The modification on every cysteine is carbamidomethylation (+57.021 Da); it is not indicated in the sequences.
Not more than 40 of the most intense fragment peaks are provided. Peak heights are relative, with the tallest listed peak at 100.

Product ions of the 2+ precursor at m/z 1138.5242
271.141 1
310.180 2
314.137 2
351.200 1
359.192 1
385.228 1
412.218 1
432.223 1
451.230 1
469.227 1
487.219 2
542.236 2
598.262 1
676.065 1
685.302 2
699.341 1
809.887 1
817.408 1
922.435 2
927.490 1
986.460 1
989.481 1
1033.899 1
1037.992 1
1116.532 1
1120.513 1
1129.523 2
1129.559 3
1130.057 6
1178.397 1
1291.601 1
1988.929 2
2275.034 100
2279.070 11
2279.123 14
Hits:
#1 ESAAQAGFTGEIQSLTSGCAYK: good
Theoretical neutral mass: 2275.0427 Da; Error: -3.9 ppm; Bonds covered: 6 of 21; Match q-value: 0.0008; Protein match: Tat pathway signal sequence domain protein (CCNA_03909, A0A0H3ID02); Measured neutral mass: 2275.034 Da; Order not fixed by the main ion series: E1-A3, A4-Q5, A6-Q13, S14-T16, G18-A20, Y21-K22
Matched peaks: y2 310.18 | y5 598.26 | y6 685.30 | y9 986.46 | y19 1988.93 | b5 487.22 | p-H2O++ 1129.52

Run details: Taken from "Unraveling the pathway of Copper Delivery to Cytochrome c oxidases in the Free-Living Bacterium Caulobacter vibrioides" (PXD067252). Species sampled: Caulobacter vibrioides NA1000. Recorded for this sample: strain: NA1000; material: whole cells. Protease used: trypsin. Data were collected on timsTOF Pro.